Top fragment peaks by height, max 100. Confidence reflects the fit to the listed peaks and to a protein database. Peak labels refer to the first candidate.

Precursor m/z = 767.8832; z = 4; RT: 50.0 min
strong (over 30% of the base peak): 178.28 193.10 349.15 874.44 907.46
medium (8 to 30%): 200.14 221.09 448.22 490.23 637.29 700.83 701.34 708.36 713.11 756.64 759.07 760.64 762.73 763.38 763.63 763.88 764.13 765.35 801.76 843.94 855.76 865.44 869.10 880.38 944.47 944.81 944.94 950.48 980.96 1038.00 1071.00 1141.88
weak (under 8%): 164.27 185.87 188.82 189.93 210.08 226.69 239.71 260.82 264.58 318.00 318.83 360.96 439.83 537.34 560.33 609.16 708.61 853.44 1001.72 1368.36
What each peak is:
ion	m/z
a2	193.10
b2	221.09
b3	349.15
b4	448.22
y13^2	700.83
y13^2 13C	701.34
parent-18^4	763.38
parent-17^4	763.63
parent-17^4 13C	763.88
parent-17^4 13C2	764.13
y8	865.44
y25^3	874.44
y26^3	907.46
y17^2	944.94
Leading candidate: GYQVGGAIHIIANNM[+15.9949]IGFTTESAESRSTK
Match confidence: 60%
Observed mass: 3067.504 Da

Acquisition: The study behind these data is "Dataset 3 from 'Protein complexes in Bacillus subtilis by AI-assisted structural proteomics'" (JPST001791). The biological source of the sample is Bacillus subtilis subsp. subtilis str. 168. Cells crosslinked in suspension with DSSO, lysed; soluble proteome fractionated by protein SEC into pools; tryptic digestion; crosslinked peptides enriched by SCX and separated by peptide SEC; Orbitrap Fusion Lumos or Q Exactive HF LC-MS/MS. Conditions of this sample: strain: 168; material: cells, soluble proteome; treatment: in-cell crosslinking with DSSO; extract: crosslinked peptides enriched by cation exchange and size exclusion chromatography. The peptides result from digestion with trypsin. The measurements were made on Orbitrap Fusion Lumos.